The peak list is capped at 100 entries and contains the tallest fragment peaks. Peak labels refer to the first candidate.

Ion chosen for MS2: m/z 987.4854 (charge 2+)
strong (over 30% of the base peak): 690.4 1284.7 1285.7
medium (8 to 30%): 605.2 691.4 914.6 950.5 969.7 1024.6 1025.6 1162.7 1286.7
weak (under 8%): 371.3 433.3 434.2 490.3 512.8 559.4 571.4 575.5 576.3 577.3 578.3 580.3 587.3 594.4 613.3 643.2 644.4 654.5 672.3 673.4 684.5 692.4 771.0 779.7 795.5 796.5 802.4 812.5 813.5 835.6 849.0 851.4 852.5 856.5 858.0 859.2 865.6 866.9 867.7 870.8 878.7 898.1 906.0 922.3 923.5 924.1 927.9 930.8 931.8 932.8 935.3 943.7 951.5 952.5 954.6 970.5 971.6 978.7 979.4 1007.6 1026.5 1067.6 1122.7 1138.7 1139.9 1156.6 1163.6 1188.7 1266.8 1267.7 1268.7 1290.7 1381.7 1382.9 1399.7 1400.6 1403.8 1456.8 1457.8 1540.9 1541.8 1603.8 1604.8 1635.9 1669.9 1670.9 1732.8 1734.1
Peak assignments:
571.4 y5+
812.5 y7+ +QL
1024.6 y9+ +PD
512.8 y9++
594.4 y10++ +Y
1284.7 y11+ +P
1399.7 y12+ +D
1456.8 y13+ +G
1603.8 y14+ +F
802.4 y14++
1732.8 y15+ +E
866.9 y15++
575.5 b5+
690.4 b6+ +D
950.5 b8+ +PY
1162.7 b10+ +PD
1403.8 b12+ +QL
1540.9 b13+ +H
1669.9 b14+ +E
914.6 b16++ +SA
795.5 y7-NH3+
672.3 b6-H2O+
691.4 b6+ isotope
796.5 y7-NH3+ isotope
813.5 y7+ isotope
951.5 b8+ isotope
1025.6 y9+ isotope
1163.6 b10+ isotope
1285.7 y11+ isotope
1400.6 y12+ isotope
1541.8 b13+ isotope
1604.8 y14+ isotope
1670.9 b14+ isotope
ID: IKEFGDPYPDQLHESAK - 99%
Molecular formula: C89H132N22O29
Theoretical neutral mass: 1972.9531 Da
Precursor error: +1.6 ppm
Matched intensity: 66%
Cleavages seen: 12 of 16
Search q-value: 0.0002
Neutral mass: 1972.956 Da

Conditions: The sample was prepared from Bacillus subtilis subsp. subtilis str. 168. Conditions of this sample: strain: 168 trp+; material: cells; extract: trypsin digest; method: LTQ Orbitrap Elite, CID. Digestion enzyme: trypsin. Precursors were fragmented using CID. Low-resolution MS/MS; allow 0.5 m/z on fragment masses.